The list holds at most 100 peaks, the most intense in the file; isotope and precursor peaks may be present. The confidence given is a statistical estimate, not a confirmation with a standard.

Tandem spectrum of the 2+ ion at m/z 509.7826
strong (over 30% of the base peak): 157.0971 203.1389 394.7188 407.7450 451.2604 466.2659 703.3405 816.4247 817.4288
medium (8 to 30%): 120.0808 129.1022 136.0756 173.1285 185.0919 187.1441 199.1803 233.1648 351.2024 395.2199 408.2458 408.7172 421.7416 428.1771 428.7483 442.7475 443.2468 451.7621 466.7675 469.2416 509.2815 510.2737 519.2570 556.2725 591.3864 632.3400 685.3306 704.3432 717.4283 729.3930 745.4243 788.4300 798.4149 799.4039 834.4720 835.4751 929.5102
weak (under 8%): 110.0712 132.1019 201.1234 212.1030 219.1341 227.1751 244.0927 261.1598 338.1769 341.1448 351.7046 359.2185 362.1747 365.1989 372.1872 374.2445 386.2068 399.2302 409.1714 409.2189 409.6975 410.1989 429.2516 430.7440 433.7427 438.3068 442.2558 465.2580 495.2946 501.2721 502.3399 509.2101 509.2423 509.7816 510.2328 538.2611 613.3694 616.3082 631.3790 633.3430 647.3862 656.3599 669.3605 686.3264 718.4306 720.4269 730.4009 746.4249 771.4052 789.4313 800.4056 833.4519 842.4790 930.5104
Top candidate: SPNEKFLLA 0.99
Modifications: none | Theoretical neutral mass: 1017.5495 Da | Error: +1.1 ppm | Backbone bonds with an ion: 8 of 8 | Protein match: Elongator complex protein 2 (ELP2, Q6IA86) | Residues whose order the peaks leave open: none
Peak annotations:
b7+	816.4247
y2+	203.1389
a2+	157.0971
y8++	466.2659
b6+	703.3405
b7+ iso1	817.4288
b2+	185.0919
y7+	834.4720
y8++ iso1	466.7675
Imm-F	120.0808
b5+	556.2725
b6-H2O+	685.3306
b4+	428.1771
b7-H2O+	798.4149
int(PNEKFL)	729.3930
b7++	408.7172
a7+	788.4300
y5+	591.3864
y7+ iso1	835.4751
b8+	929.5102
int(PNEK)	469.2416
b6+ iso1	704.3432
int(LL-CO)	199.1803
int(NEKF)	519.2570
b7-NH3+	799.4039
int(FL-CO)	233.1648
y6+	720.4269
int(PNE)	341.1448
int(LL)	227.1751
int(PN)	212.1030
prec++	509.7816
int(FL)	261.1598
int(NEK)	372.1872
prec-NH3++	501.2721
int(PNEKF)	616.3082
int(NE)	244.0927
b8++	465.2580
int(KFLL)	502.3399
b7++ iso1	409.2189
b8+ iso1	930.5104
int(FLL)	374.2445
b5-H2O+	538.2611
int(PNEKFL) iso1	730.4009
a7+ iso1	789.4313
b7-NH3+ iso1	800.4056

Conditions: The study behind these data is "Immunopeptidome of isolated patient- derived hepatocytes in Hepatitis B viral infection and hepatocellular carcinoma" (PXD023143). The sample derives from Homo sapiens. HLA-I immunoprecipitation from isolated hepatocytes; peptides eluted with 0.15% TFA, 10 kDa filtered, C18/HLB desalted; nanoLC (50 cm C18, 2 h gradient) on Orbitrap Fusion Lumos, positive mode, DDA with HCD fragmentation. Sample conditions: extract: HLA-I bound peptides (immunoprecipitation). Enzyme field: none; sample not digested. Instrument used: Orbitrap Fusion Lumos. Fragmentation used: HCD.